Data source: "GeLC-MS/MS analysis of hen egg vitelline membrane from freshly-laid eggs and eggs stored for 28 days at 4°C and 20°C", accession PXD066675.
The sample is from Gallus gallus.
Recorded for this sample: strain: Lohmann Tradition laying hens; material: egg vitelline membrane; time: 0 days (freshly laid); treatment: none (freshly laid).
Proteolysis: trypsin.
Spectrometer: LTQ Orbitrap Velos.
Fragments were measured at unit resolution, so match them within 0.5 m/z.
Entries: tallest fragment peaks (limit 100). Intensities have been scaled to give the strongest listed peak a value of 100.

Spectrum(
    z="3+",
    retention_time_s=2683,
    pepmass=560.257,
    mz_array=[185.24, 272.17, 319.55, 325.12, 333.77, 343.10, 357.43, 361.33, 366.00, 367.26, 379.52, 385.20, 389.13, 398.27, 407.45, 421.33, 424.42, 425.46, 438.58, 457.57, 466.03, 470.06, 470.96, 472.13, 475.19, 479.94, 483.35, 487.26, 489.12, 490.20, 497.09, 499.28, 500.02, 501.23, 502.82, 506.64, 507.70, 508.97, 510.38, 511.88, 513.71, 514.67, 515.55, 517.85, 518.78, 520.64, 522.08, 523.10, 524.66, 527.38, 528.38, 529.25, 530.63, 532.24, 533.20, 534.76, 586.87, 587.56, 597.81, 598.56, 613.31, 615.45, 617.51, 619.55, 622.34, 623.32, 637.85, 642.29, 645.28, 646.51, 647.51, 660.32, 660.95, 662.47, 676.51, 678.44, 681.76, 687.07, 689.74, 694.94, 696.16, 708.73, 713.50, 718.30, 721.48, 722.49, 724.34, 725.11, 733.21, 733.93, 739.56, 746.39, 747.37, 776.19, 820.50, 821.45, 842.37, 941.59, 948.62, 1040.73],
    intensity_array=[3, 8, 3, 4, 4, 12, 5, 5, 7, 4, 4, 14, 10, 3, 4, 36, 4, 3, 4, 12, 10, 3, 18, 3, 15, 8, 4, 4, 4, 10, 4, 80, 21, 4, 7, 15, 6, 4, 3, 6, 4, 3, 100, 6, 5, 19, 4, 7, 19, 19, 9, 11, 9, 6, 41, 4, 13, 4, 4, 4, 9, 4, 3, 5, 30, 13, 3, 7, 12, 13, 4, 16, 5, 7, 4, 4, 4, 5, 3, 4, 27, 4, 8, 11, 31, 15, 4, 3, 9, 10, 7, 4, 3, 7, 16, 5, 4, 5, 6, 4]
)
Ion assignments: 421.33 -> b7-H2O(2+), 721.48 -> y5, 622.34 -> y4, 696.16 -> y11(2+), 470.96 -> b8-H2O(2+), 820.50 -> y6, 475.19 -> y3, 722.49 -> y5 M+1, 623.32 -> y4 M+1, 586.87 -> y9(2+), 343.10 -> b3-NH3 or y2-H2O, 529.25 -> b9(2+), 490.20 -> b4-NH3, 272.17 -> b2-NH3, 948.62 -> y7, 821.45 -> y6 M+1
First choice: QC(cam)AM(ox)SHQVVFNWR 99%
Mods: carbamidomethylation on C2 and oxidation on M4 | Chemical formula: C72H107N23O20S2 | Share of listed intensity explained: 26% | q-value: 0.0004 | Observed mass: 1677.749 Da | Stretches of unproven order: Q1-C2, A3-M4, S5-H6, N11-R13